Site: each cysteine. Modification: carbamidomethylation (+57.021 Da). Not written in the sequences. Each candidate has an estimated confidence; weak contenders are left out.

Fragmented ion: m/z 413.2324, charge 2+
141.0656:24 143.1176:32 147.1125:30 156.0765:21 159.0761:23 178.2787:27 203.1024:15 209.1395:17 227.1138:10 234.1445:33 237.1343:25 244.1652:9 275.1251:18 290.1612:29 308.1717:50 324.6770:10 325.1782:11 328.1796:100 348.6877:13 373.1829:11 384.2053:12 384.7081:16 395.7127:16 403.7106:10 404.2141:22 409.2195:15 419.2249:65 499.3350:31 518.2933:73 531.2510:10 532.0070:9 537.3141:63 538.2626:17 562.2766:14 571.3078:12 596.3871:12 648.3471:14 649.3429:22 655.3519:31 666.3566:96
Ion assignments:
ion	m/z
y1	147.1125
y2	234.1445
y4	419.2249
y5	518.2933
y6	655.3519
y6^2+	328.1796
b3	308.1717
b3-H2O	290.1612
a2	143.1176
int HV-CO	209.1395
int HV	237.1343
Peptide: GLHVGQSK (prob. 0.99)
Chemical formula: C35H60N12O11; Precursor error: -0.2 ppm; Share of listed intensity explained: 45%; Cleavages seen: 5 of 7; Measured neutral mass: 824.450 Da; Stretches of unproven order: G1-L2, G5-Q6

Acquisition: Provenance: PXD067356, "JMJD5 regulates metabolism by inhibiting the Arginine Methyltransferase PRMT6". Species in the dataset: Homo sapiens and Mus musculus. Recorded for this sample: genotype: JMJD5 catalytically dead mutant. Digestion was done with trypsin. Spectra were recorded on Orbitrap Fusion Lumos using HCD fragmentation.